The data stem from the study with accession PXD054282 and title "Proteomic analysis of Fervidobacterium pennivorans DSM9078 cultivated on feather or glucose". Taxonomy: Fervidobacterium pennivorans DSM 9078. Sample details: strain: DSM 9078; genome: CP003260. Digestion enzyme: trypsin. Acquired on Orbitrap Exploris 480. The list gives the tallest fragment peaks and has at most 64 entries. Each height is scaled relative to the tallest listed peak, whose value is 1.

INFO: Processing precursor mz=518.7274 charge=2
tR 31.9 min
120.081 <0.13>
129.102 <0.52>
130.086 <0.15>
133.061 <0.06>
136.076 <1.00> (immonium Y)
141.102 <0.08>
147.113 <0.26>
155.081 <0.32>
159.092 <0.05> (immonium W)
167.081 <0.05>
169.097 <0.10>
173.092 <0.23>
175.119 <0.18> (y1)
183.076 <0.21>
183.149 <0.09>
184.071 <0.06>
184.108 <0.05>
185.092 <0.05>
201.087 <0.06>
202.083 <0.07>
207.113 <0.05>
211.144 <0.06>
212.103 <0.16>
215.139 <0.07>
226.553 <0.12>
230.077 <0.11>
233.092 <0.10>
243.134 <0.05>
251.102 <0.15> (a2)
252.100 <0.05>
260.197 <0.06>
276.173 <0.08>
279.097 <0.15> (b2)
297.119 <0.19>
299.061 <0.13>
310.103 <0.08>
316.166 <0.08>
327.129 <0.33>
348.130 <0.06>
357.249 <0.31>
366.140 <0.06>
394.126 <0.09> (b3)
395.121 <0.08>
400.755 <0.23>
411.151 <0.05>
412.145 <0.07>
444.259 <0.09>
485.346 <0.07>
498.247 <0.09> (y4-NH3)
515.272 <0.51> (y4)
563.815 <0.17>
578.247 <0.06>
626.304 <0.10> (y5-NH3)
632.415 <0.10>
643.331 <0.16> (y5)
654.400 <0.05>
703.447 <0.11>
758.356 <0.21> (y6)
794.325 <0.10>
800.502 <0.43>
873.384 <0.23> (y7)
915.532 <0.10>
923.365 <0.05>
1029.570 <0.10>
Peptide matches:
- YDDQPGWR - 99%
Modified residues: none; Chemical formula: C46H61N13O15; Theoretical neutral mass: 1035.4410 Da; Precursor mass error: -0.7 ppm; Species: Fervidobacterium pennivorans